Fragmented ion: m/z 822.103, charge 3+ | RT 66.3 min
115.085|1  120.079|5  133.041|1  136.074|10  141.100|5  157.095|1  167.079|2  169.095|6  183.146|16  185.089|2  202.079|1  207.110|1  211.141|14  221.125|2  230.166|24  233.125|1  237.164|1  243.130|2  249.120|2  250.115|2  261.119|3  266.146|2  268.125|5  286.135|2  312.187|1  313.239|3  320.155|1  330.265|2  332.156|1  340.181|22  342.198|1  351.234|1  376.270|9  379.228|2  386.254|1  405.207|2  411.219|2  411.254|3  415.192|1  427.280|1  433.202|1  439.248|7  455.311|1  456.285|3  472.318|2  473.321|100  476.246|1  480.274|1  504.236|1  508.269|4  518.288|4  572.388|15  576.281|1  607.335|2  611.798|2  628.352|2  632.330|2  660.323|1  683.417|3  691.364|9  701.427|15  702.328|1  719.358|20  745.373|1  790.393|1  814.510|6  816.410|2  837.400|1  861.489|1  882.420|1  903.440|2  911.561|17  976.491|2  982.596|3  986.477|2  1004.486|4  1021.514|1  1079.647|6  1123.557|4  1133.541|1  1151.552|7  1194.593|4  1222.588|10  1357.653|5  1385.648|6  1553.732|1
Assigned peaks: 376.27 y1; 473.32 y2; 237.16 y2++; 572.39 y3; 701.43 y4; 814.51 y5; 911.56 y6; 456.29 y6++; 982.60 y7; 1079.65 y8; 202.08 b2; 719.36 b4; 816.41 b5; 903.44 b6; 1004.49 b7; 1151.55 b8; 576.28 b8++; 1222.59 b9; 611.80 b9++; 1385.65 b10; 1553.73 b12; 455.31 y2-H2O; 683.42 y4-H2O; 702.33 b4-NH3; 986.48 b7-H2O; 1133.54 b8-H2O; 691.36 a4; 976.49 a7; 1123.56 a8; 1194.59 a9; 1357.65 a10; 141.10 internal PA-CO; 157.10 internal PS-CO; 167.08 internal PS-H2O; 169.10 internal PA; 183.15 internal PL-CO; 185.09 internal PS; 211.14 internal PL; 221.13 internal TF-CO; 233.13 internal YP-CO; 243.13 internal LE; 249.12 internal TF; 261.12 internal YP; 266.15 internal PAP; 268.13 internal PST-H2O; 286.14 internal PST; 320.16 internal TFA; 332.16 internal AYP; 340.18 internal PLE; 342.20 internal LEV; 379.23 internal PAPL; 411.22 internal APLE; 433.20 internal PSTF; 439.25 internal PLEV; 504.24 internal PSTFA; 508.27 internal PAPLE; 518.29 internal C[+57.0215]K[+229.1629]; 607.34 internal PAPLEV; 632.33 internal NC[+57.0215]K[+229.1629]; 120.08 immonium F; 133.04 immonium C(cam); 136.07 immonium Y; 230.17 intact tag
Putative IDs:
1. SNC[+57.0215]K[+229.1629]PSTFAYPAPLEVPK[+229.1629] [confident, 99%]
Mods: carbamidomethylation on C3, a TMT 6/10/11-plex tag on K4 and a TMT 6/10/11-plex tag on K18
Elemental formula: C107[13C]8H180N24[15N]2O31S
Bonds covered: 15 of 17
Protein match: 26S proteasome non-ATPase regulatory subunit 1 (Psmd1, Q3TXS7)
Position in protein: 804-821
Measured neutral mass: 2463.287 Da

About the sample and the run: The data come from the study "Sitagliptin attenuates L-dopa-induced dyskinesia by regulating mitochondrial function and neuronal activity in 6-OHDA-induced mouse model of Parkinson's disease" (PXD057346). The sample was prepared from Mus musculus. Digest: trypsin. Fragmentation was carried out by HCD, with Orbitrap Exploris 240 as the instrument.